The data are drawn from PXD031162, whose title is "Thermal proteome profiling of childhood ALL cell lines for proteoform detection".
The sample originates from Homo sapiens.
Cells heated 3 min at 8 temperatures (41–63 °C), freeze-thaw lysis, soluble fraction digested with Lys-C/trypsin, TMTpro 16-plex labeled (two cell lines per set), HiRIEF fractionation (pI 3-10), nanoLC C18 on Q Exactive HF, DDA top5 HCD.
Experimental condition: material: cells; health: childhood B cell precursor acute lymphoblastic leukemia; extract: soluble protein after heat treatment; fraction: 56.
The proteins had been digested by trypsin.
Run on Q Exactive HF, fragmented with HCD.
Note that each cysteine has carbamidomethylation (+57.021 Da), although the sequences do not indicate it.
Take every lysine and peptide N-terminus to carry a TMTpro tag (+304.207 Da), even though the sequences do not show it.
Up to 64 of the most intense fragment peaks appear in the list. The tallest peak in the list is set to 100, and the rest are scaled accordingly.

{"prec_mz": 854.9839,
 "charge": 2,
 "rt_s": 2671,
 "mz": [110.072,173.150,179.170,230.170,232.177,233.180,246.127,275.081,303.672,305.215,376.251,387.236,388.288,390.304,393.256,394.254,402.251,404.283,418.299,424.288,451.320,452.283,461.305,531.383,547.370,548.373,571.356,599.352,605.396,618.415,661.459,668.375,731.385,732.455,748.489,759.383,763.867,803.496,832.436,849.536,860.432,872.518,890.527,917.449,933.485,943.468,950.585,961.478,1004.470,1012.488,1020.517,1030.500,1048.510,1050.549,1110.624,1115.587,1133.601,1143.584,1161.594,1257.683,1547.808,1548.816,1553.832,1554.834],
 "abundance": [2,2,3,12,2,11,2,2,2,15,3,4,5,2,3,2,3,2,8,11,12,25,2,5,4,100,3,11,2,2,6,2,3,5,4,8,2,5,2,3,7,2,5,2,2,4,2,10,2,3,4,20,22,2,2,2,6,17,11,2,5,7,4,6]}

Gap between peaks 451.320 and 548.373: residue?
Taking the difference yields 97.053, in agreement with proline (P), residue mass 97.053.

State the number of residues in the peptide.
Peptide length = 9 residues.

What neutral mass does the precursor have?
1707.953 Da = 2 × (m/z − 1.00728).

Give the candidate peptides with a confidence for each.
FFCTTSIPK
Chance of being right: 99%

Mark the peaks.
y1 (451.32); y2 (548.37); y3 (661.46); y4 (748.49); y5 (849.54); y6 (950.59); y7 (1110.62); y8 (1257.68); b1 (452.28); b2 (599.35); b3 (759.38); b4 (860.43); b5 (961.48); b6 (1048.51); b7 (1161.59); b5-H2O (943.47); b6-H2O (1030.50); b7-H2O (1143.58); a1 (424.29); a2 (571.36); a3 (731.39); a4 (832.44); a5 (933.49); a6 (1020.52); a7 (1133.60); whole tag (305.22)

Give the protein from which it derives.
C2 domain-containing protein 5 (C2CD5, Q86YS7), residues 146 to 154.

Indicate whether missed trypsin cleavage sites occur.
No site was missed.